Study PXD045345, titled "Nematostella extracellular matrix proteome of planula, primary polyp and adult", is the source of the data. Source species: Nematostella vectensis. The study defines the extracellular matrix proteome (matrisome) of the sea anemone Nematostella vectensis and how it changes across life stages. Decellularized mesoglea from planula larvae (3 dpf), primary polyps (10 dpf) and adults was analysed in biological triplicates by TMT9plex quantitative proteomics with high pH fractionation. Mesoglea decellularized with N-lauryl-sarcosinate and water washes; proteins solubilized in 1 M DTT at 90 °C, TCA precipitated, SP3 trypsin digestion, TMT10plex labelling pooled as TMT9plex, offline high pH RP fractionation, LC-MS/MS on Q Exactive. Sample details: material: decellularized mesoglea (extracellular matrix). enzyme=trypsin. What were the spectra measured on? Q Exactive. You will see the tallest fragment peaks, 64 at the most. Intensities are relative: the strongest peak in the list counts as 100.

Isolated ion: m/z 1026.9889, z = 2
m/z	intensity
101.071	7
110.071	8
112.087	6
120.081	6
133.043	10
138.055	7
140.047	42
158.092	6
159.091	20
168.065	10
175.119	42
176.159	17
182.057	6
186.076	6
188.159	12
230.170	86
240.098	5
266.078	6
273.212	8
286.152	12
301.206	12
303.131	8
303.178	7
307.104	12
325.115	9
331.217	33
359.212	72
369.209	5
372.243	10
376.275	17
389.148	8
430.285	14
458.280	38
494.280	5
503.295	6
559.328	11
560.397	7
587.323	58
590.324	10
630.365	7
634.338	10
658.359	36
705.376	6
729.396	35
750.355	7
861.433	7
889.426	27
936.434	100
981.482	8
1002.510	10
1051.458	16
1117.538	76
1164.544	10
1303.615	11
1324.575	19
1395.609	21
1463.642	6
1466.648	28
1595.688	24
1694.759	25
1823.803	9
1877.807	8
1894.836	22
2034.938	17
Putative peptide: (tmt)-EVEAAC(cam)LDWC(cam)SSIQR
Assignment confidence: 99%
Calculated mass: 2051.9608 Da
Precursor mass error: +1.2 ppm
Bond coverage: 13 of 14
Order not shown by the fragments: S12-I13
Marked peaks: 175.119 = y1 | 303.178 = y2 | 503.295 = y4 | 590.324 = y5 | 750.355 = y6 | 936.434 = y7 | 1051.458 = y8 | 1164.544 = y9 | 1324.575 = y10 | 1395.609 = y11 | 1466.648 = y12 | 1595.688 = y13 | 1694.759 = y14 | 359.212 = b1 | 458.280 = b2 | 587.323 = b3 | 658.359 = b4 | 729.396 = b5 | 889.426 = b6 | 1002.510 = b7 | 1117.538 = b8 | 1303.615 = b9 | 1463.642 = b10 | 158.092 = y1-NH3 | 286.152 = y2-NH3 | 331.217 = a1 | 430.285 = a2 | 559.328 = a3 | 630.365 = a4 | 861.433 = a6 | 389.148 = int. C(cam)LD | 101.071 = immonium Q | 112.087 = immonium R-NH3 | 133.043 = immonium C(cam) | 159.091 = immonium W | 230.170 = tag ion